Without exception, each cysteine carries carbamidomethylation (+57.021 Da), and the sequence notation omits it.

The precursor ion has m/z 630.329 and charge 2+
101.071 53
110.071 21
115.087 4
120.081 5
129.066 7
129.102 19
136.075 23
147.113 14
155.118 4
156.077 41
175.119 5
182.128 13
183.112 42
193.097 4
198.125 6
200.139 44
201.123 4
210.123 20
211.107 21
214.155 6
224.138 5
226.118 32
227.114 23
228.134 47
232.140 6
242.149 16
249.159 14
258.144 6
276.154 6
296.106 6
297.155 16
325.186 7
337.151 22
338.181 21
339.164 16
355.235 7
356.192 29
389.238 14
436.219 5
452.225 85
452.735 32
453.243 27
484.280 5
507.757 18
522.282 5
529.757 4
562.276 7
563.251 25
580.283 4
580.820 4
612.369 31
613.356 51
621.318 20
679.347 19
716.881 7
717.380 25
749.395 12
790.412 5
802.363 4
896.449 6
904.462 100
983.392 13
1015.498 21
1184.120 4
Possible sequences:
- QVQPQVQPQAH	0.99
Modifications: none | Formula: C54H86N18O17 | Calculated monoisotopic mass: 1258.6418 Da | Matched intensity: 62% | Bond coverage: 8 of 10 | From protein: Cip1-interacting zinc finger protein (CIZ1, Q9ULV3) | Measured neutral mass: 1258.643 Da | Order not shown by the fragments: Q1-V2, P8-Q9
Peak assignments:
ion	m/z
a1	101.071
imm. H	110.071
y1	156.077
int(QP-CO)	198.125
a2	200.139
b2-H2O	210.123
b2-NH3	211.107
int(QP)	226.118
y2	227.114
b2	228.134
int(PQA)	297.155
int(VQP)	325.186
b3-H2O	338.181
b3-NH3	339.164
b3	356.192
b4-NH3	436.219
y4	452.225
y8++	452.735
b4	453.243
y5-NH3	563.251
y5	580.283
p-H2O++	621.318
y6	679.347
y8	904.462
y9-NH3	1015.498

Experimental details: This one is from Homo sapiens. Recorded for this sample: fraction: 06. Tandem mass spectra were obtained by HCD.